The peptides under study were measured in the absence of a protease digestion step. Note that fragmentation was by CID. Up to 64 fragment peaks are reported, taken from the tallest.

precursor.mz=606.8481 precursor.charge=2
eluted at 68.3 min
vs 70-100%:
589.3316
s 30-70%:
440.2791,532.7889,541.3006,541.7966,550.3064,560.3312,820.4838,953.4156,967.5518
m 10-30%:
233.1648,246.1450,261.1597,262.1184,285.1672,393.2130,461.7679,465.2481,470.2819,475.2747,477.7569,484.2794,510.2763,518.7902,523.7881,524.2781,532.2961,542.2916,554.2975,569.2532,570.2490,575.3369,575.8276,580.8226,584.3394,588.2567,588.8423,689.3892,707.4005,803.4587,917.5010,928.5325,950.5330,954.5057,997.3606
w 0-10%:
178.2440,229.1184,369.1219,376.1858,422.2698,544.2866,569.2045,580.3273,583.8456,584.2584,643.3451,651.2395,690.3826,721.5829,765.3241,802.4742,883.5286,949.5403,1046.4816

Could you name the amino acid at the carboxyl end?
That is leucine or isoleucine (L/I).

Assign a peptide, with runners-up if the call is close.
QRFKFLFNL, probability 99%

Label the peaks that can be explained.
y2-NH3 (229.12), y2 (246.15), b2 (285.17), y3-NH3 (376.19), y3 (393.21), b7-H2O++ (475.27), b7++ (484.28), b8-H2O++ (532.30), b8-NH3++ (532.79), b8++ (541.30), b4 (560.33), b5-H2O (689.39), b5 (707.40), b6-H2O (802.47), b6-NH3 (803.46), b6 (820.48), y7 (928.53), b7-H2O (949.54), b7-NH3 (950.53), b7 (967.55)

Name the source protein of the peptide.
Exocyst complex component 2 (EXOC2, Q96KP1), residues 278 to 286.

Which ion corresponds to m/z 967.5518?
m/z: 967.5518 | Ion: b7 | Description: the first 7 residues (QRFKFLF), charge 1+